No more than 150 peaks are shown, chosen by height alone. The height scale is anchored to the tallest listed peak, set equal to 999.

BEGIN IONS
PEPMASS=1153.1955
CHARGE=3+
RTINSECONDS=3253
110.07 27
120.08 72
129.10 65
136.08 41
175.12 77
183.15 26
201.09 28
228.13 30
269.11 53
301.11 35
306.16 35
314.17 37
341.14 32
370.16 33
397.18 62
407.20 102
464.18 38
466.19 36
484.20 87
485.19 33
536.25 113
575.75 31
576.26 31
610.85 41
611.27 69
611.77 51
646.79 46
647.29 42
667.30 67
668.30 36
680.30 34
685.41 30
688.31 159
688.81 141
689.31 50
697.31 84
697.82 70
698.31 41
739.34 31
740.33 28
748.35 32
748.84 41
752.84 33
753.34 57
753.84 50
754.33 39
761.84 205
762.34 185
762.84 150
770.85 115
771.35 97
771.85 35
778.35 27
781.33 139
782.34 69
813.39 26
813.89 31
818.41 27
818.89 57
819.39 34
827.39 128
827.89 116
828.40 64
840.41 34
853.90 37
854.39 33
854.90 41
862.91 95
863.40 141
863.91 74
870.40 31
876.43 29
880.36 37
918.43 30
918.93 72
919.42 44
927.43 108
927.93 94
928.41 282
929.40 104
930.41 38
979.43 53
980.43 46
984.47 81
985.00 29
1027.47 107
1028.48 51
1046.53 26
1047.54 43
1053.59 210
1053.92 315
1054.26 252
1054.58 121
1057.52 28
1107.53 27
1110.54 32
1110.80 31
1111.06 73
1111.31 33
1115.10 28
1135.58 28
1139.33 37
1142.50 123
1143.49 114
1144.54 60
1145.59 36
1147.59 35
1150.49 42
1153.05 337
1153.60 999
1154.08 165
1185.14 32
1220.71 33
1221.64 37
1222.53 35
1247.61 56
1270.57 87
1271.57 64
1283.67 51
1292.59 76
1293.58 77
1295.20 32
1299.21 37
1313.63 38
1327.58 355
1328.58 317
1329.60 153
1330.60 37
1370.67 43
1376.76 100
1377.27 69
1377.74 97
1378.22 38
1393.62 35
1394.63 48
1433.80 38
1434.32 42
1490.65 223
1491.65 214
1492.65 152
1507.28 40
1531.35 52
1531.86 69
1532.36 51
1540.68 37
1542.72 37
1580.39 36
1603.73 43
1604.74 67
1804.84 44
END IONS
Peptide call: MHTNPPSDVGNAATFIAEIYGQDVFNMETMR as its M+1 isotope (good)
Molecular formula: C149H226N40O49S3; Calculated monoisotopic mass: 3455.5584 Da; Cleavages seen: 25 of 30; Residues whose order the peaks leave open: M1-H2, P5-D8, G10-N11
Peak identities: 110.07 (immonium H), 120.08 (immonium F), 136.08 (immonium Y), 175.12 (y1), 201.09 (int(AE)), 269.11 (b2), 301.11 (int(GQD)), 306.16 (y2), 314.17 (int(IAE)), 370.16 (b3), 407.20 (y3), 464.18 (int(YGQD)), 466.19 (b4-H2O), 484.20 (b4), 536.25 (y4), 575.75 (b11 2+), 576.26 (b11 2+ M+1), 611.27 (b12 2+), 611.77 (b12 2+ M+1), 646.79 (b13 2+), 647.29 (b13 2+ M+1), 667.30 (y5), 668.30 (y5 M+1), 688.31 (b14-H2O 2+), 688.81 (b14-H2O 2+ M+1), 689.31 (b14-H2O 2+ M+2), 697.31 (b14 2+), 697.82 (b14 2+ M+1), 698.31 (b14 2+ M+2), 761.84 (b15-H2O 2+), 762.34 (b15-H2O 2+ M+1), 762.84 (b15-H2O 2+ M+2), 770.85 (b15 2+), 771.35 (b15 2+ M+1), 771.85 (b15 2+ M+2), 781.33 (y6), 782.34 (y6 M+1), 827.39 (b16 2+), 827.89 (b16 2+ M+1), 828.40 (b16 2+ M+2), 853.90 (b17-H2O 2+), 854.39 (b17-NH3 2+), 854.90 (b17-NH3 2+ M+1), 862.91 (b17 2+), 863.40 (b17 2+ M+1), 863.91 (b17 2+ M+2), 880.36 (b8), 918.43 (b18-H2O 2+), 918.93 (b18-NH3 2+), 927.43 (b18 2+), 927.93 (b18 2+ M+1), 928.41 (y7), 929.40 (y7 M+1), 930.41 (y7 M+2), 979.43 (b9), 980.43 (b9 M+1), 1027.47 (y8), 1028.48 (y8 M+1), 1142.50 (y9), 1150.49 (b11), 1270.57 (y10), 1271.57 (y10 M+1), 1292.59 (b13), 1327.58 (y11), 1328.58 (y11 M+1), 1393.62 (b14), 1394.63 (b14 M+1), 1490.65 (y12), 1491.65 (y12 M+1), 1492.65 (y12 M+2), 1540.68 (b15), 1603.73 (y13), 1604.74 (y13 M+1)

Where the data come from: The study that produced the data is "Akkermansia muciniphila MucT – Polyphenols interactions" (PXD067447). The biological material was derived from Akkermansia muciniphila ATCC BAA-835. The sample: strain: MucT (ATCC BAA-835); material: cells; medium: basal medium; treatment: vehicle control; time: 12 h. Proteolytic enzyme: trypsin. Run on Orbitrap Exploris 480, fragmented with HCD.